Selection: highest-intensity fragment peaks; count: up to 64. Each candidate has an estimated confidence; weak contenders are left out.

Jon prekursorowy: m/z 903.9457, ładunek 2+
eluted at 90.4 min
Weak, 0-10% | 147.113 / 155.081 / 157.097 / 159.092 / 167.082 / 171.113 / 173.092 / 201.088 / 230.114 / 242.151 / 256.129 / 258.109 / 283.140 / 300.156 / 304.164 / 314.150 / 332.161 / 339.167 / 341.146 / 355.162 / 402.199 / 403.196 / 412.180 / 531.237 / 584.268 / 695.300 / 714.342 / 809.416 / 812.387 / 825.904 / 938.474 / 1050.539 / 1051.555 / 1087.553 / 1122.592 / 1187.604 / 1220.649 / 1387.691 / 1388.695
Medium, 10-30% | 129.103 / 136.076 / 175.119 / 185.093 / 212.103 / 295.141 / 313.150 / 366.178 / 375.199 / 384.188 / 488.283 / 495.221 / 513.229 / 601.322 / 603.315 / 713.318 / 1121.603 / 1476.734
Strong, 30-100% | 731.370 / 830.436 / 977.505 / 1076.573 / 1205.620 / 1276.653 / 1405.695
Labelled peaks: 155.08 = internal AT-H2O | 173.09 = internal AT | 175.12 = y1 | 201.09 = internal AE | 212.10 = b3-H2O | 230.11 = b3 | 300.16 = internal AEV | 304.16 = y2 | 313.15 = b4-H2O | 375.20 = y3 | 384.19 = b5-H2O | 402.20 = b5 | 488.28 = y4 | 513.23 = b6-H2O | 531.24 = b6 | 584.27 = b7-H2O | 603.32 = y5 | 713.32 = b8-H2O | 714.34 = y6-NH3 | 731.37 = y6 | 812.39 = b9-H2O | 830.44 = y7 | 977.51 = y8 | 1076.57 = y9 | 1187.60 = y10-H2O | 1205.62 = y10 | 1276.65 = y11 | 1387.69 = y12-H2O | 1388.70 = y12-H2O isotope | 1405.70 = y12 | 1476.73 = y13
First choice: GATTAEAEVFVQDLAER - 99%
Mods: none; Molecular formula: C77H123N21O29; Calculated monoisotopic mass: 1805.8796 Da; Intensity explained: 71%; Bond coverage: 14 of 16; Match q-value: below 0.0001; Residues whose order the peaks leave open: G1-T3

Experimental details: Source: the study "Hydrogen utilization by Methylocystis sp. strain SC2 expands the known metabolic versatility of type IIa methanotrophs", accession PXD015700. The sample was taken from Methylocystis hydrogenophila. Protease for the digest: trypsin. MS used: Q Exactive.